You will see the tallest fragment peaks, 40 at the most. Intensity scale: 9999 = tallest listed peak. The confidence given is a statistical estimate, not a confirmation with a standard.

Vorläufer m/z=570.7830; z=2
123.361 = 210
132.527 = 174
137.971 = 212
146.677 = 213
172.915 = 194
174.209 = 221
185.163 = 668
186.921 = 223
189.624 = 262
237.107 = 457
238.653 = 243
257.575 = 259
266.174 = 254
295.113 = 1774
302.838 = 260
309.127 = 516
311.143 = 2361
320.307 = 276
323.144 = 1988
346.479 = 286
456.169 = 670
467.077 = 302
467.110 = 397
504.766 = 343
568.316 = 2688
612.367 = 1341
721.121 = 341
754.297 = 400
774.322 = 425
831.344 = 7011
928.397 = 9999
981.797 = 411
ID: LVPGGEDYYK
Confidence in the match: probable, 85%
Modified residues: none; Molecular formula: C53H77N11O17; Calculated mass: 1139.5499 Da; Precursor mass error: +1.4 ppm; Bond coverage: 3 of 9; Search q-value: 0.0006; Neutral mass: 1139.551 Da
Fragment assignments: 774.322 y6; 831.344 y7; 928.397 y8; 185.163 a2; 456.169 internal PGGED

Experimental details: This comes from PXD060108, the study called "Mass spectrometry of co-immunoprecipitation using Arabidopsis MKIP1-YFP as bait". Species sampled: Arabidopsis thaliana. Recorded for this sample: strain: Col-0; extract: anti-YFP co-immunoprecipitate. The protein sample was treated with trypsin for digestion. MS instrument: Q Exactive. Fragments with a clear isotope pattern were recalculated as singly charged ions.